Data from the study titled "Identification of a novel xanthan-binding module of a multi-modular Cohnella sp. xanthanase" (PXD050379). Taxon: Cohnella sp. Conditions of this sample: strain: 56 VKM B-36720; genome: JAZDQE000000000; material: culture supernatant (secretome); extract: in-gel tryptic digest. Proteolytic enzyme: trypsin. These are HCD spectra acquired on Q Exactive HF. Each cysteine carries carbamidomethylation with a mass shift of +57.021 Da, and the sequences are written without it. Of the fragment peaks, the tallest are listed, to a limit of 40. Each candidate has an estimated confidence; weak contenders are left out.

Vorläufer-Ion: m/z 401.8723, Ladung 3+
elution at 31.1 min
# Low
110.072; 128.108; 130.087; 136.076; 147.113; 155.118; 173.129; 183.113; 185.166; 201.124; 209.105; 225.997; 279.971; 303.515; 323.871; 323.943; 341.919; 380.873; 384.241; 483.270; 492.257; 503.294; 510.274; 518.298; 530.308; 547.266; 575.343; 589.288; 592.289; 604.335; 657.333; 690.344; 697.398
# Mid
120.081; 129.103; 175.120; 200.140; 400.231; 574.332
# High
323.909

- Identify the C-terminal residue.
  R = arginine.

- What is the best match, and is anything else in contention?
    HAISTFM[+15.9949]PQR (confident, 98%)

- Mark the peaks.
  110.07  imm H
120.08  imm F
175.12  y1
209.11  b2
400.23  y3
483.27  y4-CH4SO
492.26  b5-H2O
510.27  b5
547.27  y4
657.33  b6